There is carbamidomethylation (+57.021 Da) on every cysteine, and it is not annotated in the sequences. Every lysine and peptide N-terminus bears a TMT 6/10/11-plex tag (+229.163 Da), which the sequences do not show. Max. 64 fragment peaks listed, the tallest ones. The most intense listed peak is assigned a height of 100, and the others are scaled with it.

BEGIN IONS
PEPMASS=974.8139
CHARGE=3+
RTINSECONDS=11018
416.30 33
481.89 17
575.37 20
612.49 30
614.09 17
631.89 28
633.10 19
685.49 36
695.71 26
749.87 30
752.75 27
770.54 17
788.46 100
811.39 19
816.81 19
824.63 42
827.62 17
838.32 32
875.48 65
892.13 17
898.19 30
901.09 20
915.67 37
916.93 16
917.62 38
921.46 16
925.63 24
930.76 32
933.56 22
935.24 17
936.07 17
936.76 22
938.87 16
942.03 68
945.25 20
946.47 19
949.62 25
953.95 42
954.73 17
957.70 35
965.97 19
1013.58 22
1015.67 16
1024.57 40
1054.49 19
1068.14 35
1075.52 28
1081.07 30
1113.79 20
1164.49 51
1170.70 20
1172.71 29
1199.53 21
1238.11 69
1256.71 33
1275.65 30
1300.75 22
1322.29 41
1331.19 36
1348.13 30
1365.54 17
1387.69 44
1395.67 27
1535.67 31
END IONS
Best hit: SVPVSAGGEGETSPYSLEASPLGQLM[+15.9949]N
Confidence: very high, 99%
Mods: oxidation on M26 | Elemental formula: C122[13C]4H201N30[15N]O46S | Calculated monoisotopic mass: 2921.4167 Da | Error: +1.1 ppm | Share of listed intensity explained: 43% | Backbone bonds with an ion: 15 of 26 | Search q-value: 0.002 | Precursor neutral mass: 2921.420 Da | Cleavage: one end was not made by the enzyme | Stretches of unproven order: S1-V2, P3-V4, S5-A6, G8-E9, G10-E11, P14-Y15, S16-L17, P21-L25
Peak identities: 416.30 = b2, 612.49 = b4, 685.49 = b13-H2O++, 770.54 = b6, 788.46 = y7, 824.63 = b15++, 827.62 = b7, 875.48 = y8, 915.67 = b17-H2O++, 946.47 = y9, 1013.58 = b9, 1015.67 = b19-H2O++, 1024.57 = b19++, 1068.14 = b20++, 1075.52 = y10, 1170.70 = y11-H2O, 1199.53 = b11, 1256.71 = b24-H2O++, 1275.65 = y12, 1300.75 = b12, 1322.29 = b25++, 1387.69 = b13, 1395.67 = b26++, 1535.67 = y14

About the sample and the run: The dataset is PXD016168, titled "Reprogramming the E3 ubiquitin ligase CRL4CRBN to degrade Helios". The sample was obtained from Homo sapiens. Sample conditions: run type: fraction series; strain: Jurkat; material: cells; health: T-cell acute lymphoblastic leukemia cell line; time: 4 hours; tmt channels: vehicle (DMSO) x3, ALV1 1 µM, ALV2 1 µM; fraction: 18. The peptides come from proteins digested with trypsin. MS instrument: Orbitrap Fusion Lumos | fragmentation: CID. Fragment tolerance: 0.5 m/z.